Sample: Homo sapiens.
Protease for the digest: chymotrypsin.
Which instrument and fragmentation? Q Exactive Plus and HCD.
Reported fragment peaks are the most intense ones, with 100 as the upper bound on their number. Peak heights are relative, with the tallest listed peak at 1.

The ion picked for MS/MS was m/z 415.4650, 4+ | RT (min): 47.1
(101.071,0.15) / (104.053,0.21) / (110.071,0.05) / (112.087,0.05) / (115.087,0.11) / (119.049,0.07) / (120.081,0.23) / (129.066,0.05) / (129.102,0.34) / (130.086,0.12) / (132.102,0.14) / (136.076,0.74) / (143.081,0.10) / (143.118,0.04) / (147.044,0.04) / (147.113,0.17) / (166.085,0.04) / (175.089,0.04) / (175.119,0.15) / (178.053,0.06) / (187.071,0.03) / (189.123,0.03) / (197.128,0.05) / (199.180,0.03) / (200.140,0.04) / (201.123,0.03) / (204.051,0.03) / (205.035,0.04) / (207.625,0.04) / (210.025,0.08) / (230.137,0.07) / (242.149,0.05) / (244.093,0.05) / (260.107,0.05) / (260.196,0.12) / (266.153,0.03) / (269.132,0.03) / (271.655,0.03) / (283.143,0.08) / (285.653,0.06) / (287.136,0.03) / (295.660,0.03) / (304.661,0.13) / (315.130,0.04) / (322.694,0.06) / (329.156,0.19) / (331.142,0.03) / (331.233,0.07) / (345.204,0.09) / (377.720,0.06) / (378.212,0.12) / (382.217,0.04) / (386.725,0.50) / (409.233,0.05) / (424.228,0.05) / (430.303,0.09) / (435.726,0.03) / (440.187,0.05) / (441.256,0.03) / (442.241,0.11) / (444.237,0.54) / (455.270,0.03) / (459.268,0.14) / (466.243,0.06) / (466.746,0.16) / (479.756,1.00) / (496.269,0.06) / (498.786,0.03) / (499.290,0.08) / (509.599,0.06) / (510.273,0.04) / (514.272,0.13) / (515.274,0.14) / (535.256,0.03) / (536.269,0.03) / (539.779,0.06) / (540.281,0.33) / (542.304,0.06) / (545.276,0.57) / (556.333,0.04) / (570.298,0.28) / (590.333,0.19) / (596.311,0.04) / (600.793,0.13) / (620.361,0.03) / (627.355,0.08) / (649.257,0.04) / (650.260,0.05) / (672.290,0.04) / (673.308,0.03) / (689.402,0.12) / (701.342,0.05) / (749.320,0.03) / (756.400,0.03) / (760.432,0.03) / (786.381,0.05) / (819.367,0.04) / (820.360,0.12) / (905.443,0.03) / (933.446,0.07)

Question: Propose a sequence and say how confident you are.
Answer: DGRLQMADQIARER
How sure: near certain

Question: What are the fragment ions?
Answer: y1 at 175.119, y4(2+) at 266.153, y5(2+) at 322.694, y6(2+) at 386.725, y7(2+) at 444.237, y8(2+) at 479.756, y9(2+) at 545.276, y12(3+) at 496.269, y13(3+) at 515.274, b3 at 329.156, b4 at 442.241, b5 at 570.298, b5(2+) at 285.653, b6 at 701.342, y2-NH3 at 287.136, y4-NH3 at 514.272, y5-NH3 at 627.355, y6-H2O(2+) at 377.720, y6-NH3(2+) at 378.212, y7-NH3(2+) at 435.726, y9-H2O(2+) at 536.269, y10-NH3(2+) at 600.793, b4-H2O at 424.228, a5 at 542.304, internal-AD at 187.071, internal-LQ at 242.149, internal-DQ at 244.093, internal-QM at 260.107, internal-ADQ at 315.130, internal-QMA at 331.142, internal-GRLQ at 455.270, imm. Q at 101.071, imm. M at 104.053, imm. R-NH3 at 112.087